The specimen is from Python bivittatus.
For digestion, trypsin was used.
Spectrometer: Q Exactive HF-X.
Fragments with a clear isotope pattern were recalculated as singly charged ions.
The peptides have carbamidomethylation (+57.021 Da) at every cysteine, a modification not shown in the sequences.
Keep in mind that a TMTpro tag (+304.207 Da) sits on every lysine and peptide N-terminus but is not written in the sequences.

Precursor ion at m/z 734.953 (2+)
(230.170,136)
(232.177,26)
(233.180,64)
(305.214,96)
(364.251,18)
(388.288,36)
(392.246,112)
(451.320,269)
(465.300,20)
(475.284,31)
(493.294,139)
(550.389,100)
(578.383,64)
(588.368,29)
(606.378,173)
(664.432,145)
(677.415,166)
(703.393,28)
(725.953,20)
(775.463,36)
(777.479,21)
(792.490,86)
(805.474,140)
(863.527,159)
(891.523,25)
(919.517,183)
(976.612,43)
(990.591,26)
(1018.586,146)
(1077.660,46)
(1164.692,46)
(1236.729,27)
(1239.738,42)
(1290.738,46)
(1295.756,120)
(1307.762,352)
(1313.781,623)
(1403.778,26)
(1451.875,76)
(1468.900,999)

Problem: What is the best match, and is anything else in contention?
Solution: STIAQNVK
Confidence: very strong

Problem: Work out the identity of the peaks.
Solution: 305.214 (tag ion) | 364.251 (a1) | 392.246 (b1) | 451.320 (y1) | 465.300 (a2) | 475.284 (b2-H2O) | 493.294 (b2) | 550.389 (y2) | 578.383 (a3) | 588.368 (b3-H2O) | 606.378 (b3) | 664.432 (y3) | 677.415 (b4) | 725.953 (parent-H2O++) | 775.463 (y4-NH3) | 777.479 (a5) | 792.490 (y4) | 805.474 (b5) | 863.527 (y5) | 891.523 (a6) | 919.517 (b6) | 976.612 (y6) | 990.591 (a7) | 1018.586 (b7) | 1077.660 (y7) | 1468.900 (parent)

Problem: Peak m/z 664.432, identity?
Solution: The ion y3 gives the peak at m/z 664.432; it corresponds to the last 3 residues (NVK), charge 1+.

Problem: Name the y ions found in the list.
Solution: y1, y2, y3, y4, y5, y6 and y7.